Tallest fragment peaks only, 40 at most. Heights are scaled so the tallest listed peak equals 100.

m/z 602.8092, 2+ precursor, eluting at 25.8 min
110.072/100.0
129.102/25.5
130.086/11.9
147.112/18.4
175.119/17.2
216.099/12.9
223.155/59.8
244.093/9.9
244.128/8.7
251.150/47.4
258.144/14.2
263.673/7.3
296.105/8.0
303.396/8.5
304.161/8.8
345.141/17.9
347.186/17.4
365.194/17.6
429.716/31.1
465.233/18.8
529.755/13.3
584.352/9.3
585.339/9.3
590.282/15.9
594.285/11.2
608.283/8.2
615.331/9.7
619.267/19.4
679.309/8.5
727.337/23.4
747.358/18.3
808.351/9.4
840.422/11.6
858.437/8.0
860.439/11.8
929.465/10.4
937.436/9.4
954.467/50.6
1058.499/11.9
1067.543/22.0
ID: HLNLHNEAEK
Confidence: 99%
Modifications: none
Elemental formula: C51H81N17O17
Calculated mass: 1203.5996 Da
Precursor error: +3.5 ppm
Intensity explained: 77%
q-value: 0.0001
Explained peaks: 110.072: imm(H), 129.102: y_1-H2O, 130.086: y_1-NH3, 147.112: y_1, 216.099: NE-CO internal, 223.155: a_2, 244.093: NE internal, 251.150: b_2, 258.144: y_2-H2O, 347.186: y_3, 365.194: b_3, 429.716: b_7(2+), 465.233: b_8(2+), 529.755: b_9(2+), 590.282: y_5, 594.285: p-NH3(2+), 615.331: b_5, 727.337: y_6, 840.422: y_7, 858.437: b_7, 929.465: b_8, 937.436: y_8-NH3, 954.467: y_8, 1058.499: b_9, 1067.543: y_9

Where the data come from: Proteins were proteolysed with trypsin. The instrument was Q Exactive, and the fragmentation method was HCD.